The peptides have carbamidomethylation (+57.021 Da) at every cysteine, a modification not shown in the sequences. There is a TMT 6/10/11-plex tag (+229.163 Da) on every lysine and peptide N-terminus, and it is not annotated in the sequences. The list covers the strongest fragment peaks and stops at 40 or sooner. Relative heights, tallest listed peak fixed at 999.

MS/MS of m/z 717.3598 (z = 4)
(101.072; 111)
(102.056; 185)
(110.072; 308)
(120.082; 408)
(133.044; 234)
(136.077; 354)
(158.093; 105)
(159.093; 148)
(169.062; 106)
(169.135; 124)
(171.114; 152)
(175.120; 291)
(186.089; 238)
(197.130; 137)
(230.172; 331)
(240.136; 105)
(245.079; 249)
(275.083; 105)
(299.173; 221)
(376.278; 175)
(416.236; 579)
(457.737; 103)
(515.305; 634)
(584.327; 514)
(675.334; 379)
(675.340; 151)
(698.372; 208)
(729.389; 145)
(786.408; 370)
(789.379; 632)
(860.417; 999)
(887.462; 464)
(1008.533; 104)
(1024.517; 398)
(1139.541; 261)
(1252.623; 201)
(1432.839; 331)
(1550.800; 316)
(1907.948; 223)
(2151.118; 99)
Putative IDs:
* ADVCNAVDELGQLLDHTGPVAASER 0.99
Modifications: only the fixed ones
Mass error: -1.0 ppm
Explained intensity: 75%
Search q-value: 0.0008
Protein match: Arginine/lysine/ornithine decarboxylase (ldcC, Q0K7L5)
Species: Cupriavidus necator
Annotated peaks: immonium Q 101.072, immonium E 102.056, immonium H 110.072, immonium C(cam) 133.044, y1-NH3 158.093, internal-PV-CO 169.135, internal-AV 171.114, y1 175.120, internal-NA 186.089, internal-PV 197.130, whole tag 230.172, internal-DE 245.079, internal-CN 275.083, internal-LGQ 299.173, b2 416.236, b3 515.305, b4 675.334, y7 729.389, y8 786.408, b5 789.379, b6 860.417, y9 887.462, y10 1024.517, y11 1139.541, y12 1252.623, y15 1550.800, y18 1907.948

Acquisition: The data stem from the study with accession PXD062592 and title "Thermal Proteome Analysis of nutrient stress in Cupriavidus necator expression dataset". The sample was prepared from Cupriavidus necator H16. The sample: strain: H16; material: cells. The digest was prepared with trypsin. What were the spectra measured on? Q Exactive. Multiply charged fragments may be listed at their singly charged m/z, since the data were charge-deconvoluted.